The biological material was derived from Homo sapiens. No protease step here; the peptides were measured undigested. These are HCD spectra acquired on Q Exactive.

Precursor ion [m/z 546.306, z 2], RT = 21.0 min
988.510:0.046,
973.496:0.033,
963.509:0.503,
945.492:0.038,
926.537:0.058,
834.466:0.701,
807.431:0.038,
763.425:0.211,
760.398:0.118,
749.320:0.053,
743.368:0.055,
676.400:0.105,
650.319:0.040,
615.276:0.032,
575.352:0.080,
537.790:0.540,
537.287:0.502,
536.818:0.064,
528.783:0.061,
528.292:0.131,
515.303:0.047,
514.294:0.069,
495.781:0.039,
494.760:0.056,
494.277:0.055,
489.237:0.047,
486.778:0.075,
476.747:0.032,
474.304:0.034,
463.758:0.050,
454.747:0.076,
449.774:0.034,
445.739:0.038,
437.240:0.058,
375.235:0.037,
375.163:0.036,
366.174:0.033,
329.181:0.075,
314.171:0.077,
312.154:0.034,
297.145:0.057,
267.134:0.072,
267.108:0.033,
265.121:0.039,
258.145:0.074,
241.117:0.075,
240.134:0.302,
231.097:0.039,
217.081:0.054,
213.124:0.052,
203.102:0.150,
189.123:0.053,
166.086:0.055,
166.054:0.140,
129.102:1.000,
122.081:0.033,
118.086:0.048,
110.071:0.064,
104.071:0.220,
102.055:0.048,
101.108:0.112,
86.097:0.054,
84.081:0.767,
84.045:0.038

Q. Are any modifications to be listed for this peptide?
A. No, none.

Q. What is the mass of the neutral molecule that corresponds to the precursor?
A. It comes to 1090.597 Da, via (m/z − 1.00728) × 2.

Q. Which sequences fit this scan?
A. KEASTTVRVT (almost certain, 99%)

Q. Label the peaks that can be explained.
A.
- 84.045: Imm-E-H2O
- 84.081: Imm-K-NH3
- 101.108: a1
- 102.055: y1-H2O
- 240.134: b2-H2O
- 241.117: b2-NH3
- 258.145: b2
- 312.154: b3-NH3
- 329.181: b3
- 375.235: y3
- 437.240: b8²⁺
- 474.304: y4
- 486.778: b9²⁺
- 537.790: precursor-NH3²⁺
- 575.352: y5
- 676.400: y6
- 763.425: y7
- 834.466: y8
- 945.492: y9-H2O
- 963.509: y9

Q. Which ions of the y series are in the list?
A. y3, y4, y5, y6, y7, y8 and y9.

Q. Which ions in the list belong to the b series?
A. b2, b3, b8 and b9.

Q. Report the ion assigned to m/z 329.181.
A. The identity of the m/z 329.181 peak is b3: the first 3 residues (KEA), charge 1+.